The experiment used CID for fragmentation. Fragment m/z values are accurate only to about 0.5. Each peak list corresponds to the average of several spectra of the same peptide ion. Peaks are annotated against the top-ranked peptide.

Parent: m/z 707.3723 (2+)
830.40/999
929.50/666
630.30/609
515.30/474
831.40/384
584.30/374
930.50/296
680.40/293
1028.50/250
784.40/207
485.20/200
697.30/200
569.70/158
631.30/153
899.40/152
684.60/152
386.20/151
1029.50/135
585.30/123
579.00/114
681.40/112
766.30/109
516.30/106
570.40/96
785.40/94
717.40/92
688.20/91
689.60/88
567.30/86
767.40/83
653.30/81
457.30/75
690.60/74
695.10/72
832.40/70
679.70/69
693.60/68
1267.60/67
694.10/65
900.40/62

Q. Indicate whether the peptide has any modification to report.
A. Negative.

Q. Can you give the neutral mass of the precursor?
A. A neutral mass of 1412.730 Da follows from (m/z − 1.00728) × 2.

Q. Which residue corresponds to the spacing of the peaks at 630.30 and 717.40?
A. That is a gap of 87.10, so it matches serine (S) (residue mass 87.03).

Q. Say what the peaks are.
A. 515.30 (y5) | 630.30 (y6 +D) | 717.40 (y7 +S) | 830.40 (y8 +L) | 929.50 (y9 +V) | 1028.50 (y10 +V) | 579.00 (y11²⁺ +Q) | 386.20 (b3 +WAQ) | 485.20 (b4 +V) | 584.30 (b5 +V) | 697.30 (b6 +L) | 784.40 (b7 +S) | 899.40 (b8 +D) | 1267.60 (b12) | 567.30 (b5-NH3) | 680.40 (b6-NH3) | 457.30 (a4) | 516.30 (y5+i) | 585.30 (b5+i) | 631.30 (y6+i) | 681.40 (b6-NH3+i) | 785.40 (b7+i) | 831.40 (y8+i) | 900.40 (b8+i) | 930.50 (y9+i) | 1029.50 (y10+i)

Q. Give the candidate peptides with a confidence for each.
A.
  WAQVVLSDPEAAK (99%)